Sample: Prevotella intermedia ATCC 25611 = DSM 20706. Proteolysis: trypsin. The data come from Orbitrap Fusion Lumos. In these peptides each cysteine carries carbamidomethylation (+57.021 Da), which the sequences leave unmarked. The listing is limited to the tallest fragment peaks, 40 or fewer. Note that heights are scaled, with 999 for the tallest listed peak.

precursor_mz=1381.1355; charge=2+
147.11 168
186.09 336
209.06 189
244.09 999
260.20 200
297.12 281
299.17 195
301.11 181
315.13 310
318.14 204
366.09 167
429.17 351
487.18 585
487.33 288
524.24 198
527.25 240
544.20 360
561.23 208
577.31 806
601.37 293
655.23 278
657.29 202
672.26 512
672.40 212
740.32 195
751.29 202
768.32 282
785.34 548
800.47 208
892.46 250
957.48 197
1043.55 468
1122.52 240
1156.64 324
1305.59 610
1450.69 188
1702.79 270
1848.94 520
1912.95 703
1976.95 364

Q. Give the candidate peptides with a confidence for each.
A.
1. NENEGQLPLSNDM[+15.9949]M[+15.9949]LNEQANNILK - firm, 99%

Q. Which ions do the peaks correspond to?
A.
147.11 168 y1
186.09 336 internal GQ
209.06 189 unassigned
244.09 999 b2
260.20 200 y2
297.12 281 internal EGQ-H2O
299.17 195 internal GQL
301.11 181 internal NEG
315.13 310 internal EGQ
318.14 204 unassigned
366.09 167 unassigned
429.17 351 internal NEGQ
487.18 585 b4
487.33 288 y4
524.24 198 unassigned
527.25 240 internal PLSND
544.20 360 b5
561.23 208 unassigned
577.31 806 unassigned
601.37 293 y5
655.23 278 b6-NH3
657.29 202 unassigned
672.26 512 b6
672.40 212 y6
740.32 195 unassigned
751.29 202 unassigned
768.32 282 b7-NH3
785.34 548 b7
800.47 208 y7
892.46 250 unassigned
957.48 197 unassigned
1043.55 468 y9
1122.52 240 unassigned
1156.64 324 y10
1305.59 610 unassigned
1450.69 188 unassigned
1702.79 270 unassigned
1848.94 520 unassigned
1912.95 703 y17-CH4SO
1976.95 364 y17

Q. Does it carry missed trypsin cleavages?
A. Zero missed sites.

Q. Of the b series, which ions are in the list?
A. b2, b4, b5, b6 and b7.

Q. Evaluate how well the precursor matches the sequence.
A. By calculation the m/z is 1381.1420, which means an error of -4.7 ppm.